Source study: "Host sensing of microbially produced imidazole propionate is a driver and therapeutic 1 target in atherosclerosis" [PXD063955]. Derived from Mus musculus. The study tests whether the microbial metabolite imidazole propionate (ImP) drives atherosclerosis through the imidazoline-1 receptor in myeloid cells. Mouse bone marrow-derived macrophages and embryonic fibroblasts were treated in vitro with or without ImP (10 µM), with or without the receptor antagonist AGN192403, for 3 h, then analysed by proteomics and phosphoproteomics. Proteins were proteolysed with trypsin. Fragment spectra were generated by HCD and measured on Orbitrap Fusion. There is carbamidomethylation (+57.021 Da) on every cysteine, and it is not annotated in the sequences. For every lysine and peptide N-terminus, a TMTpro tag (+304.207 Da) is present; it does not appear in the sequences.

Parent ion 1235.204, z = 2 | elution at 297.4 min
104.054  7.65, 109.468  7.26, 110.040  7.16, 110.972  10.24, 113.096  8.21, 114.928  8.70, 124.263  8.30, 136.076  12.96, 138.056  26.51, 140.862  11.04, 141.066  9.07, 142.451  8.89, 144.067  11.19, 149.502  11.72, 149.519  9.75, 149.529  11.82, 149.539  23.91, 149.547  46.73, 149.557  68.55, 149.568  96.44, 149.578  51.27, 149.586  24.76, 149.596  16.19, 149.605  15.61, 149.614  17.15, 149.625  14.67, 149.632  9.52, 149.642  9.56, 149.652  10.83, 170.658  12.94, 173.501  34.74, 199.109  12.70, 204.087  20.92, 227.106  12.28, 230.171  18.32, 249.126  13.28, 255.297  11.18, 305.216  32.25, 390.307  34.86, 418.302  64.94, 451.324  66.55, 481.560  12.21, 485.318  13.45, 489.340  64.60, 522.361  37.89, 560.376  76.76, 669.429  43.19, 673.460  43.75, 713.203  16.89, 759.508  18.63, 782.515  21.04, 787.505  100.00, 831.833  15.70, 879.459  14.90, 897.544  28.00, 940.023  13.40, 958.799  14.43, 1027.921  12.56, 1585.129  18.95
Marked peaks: 451.324 y1, 522.361 y2, 669.429 y3, 782.515 y4, 897.544 y5, 418.302 b1, 489.340 b2, 560.376 b3, 673.460 b4, 787.505 b5, 390.307 a1, 759.508 a5, 305.216 whole tag
ID: LAALNPESNTSGLDIFAK (confidence 0.90)
Theoretical neutral mass: 2468.3772 Da; Intensity explained: 43%; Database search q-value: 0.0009; Precursor neutral mass: 2468.393 Da